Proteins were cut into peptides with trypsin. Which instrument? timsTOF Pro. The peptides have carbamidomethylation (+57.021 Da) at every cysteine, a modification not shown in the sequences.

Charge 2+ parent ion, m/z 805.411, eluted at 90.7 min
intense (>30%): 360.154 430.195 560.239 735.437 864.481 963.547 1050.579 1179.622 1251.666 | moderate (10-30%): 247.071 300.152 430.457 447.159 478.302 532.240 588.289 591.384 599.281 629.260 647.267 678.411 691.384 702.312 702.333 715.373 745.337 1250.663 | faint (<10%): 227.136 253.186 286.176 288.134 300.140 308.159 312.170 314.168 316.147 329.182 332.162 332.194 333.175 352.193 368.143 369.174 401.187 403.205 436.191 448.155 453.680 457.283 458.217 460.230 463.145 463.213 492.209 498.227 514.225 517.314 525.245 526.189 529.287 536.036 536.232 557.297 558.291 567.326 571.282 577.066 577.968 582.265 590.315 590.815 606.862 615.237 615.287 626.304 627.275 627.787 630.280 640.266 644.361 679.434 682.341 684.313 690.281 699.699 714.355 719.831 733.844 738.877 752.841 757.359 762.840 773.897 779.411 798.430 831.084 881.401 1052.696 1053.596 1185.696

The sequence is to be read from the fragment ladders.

The precursor sits at m/z 805.411 with charge 2+, so the neutral mass is 1608.807 Da.

y series, C-terminal end first, starting from the mass of water plus a proton (19.018):
y ion 478.302: +459.284 = a gap that this step does not resolve
y ion 591.384: +113.082 = L/I
y ion 678.411: +87.027 = S
y ion 735.437: +57.026 = G
y ion 864.481: +129.044 = E
y ion 963.547: +99.066 = V
y ion 1050.579: +87.032 = S
y ion 1179.622: +129.043 = E
y ion 1250.663: +71.041 = A
Going from the last y ion to the whole peptide (MH+): 359.15 = a gap that this step does not resolve

With a proton (1.007) as the starting point, the b ladder from the N-terminus reads:
b2 247.071: +246.064 = perhaps D + M (order unknown)
b3 360.154: +113.083 = L/I
b5 560.239: +200.085 = perhaps A + E (order unknown)
b6 647.267: +87.028 = S

Sequence with mass gaps: [246.064]LAESVEGSL[459.284]. Leu and Ile weigh the same, so both are written L.

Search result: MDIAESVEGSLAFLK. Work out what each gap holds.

MD weighs 246.067, for the gap of 246.064.
AFLK weighs 459.285, for the gap of 459.284.
Peptide mass: 1608.807 Da (calculated).

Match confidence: 99%
Peak identities:
  478.30 y4
  591.38 y5 +L
  678.41 y6 +S
  735.44 y7 +G
  864.48 y8 +E
  963.55 y9 +V
  1050.58 y10 +S
  1179.62 y11 +E
  590.32 y11(2+)
  1250.66 y12 +A
  247.07 b2 +MD
  360.15 b3 +I
  560.24 b5 +AE
  647.27 b6 +S
  629.26 b6-H2O
  332.16 a3
  532.24 a5
  300.15 DIA internal
  314.17 IAE internal
  316.15 ESV internal
  329.18 GSLA internal
  332.19 LAF internal
  590.82 y11(2+)+i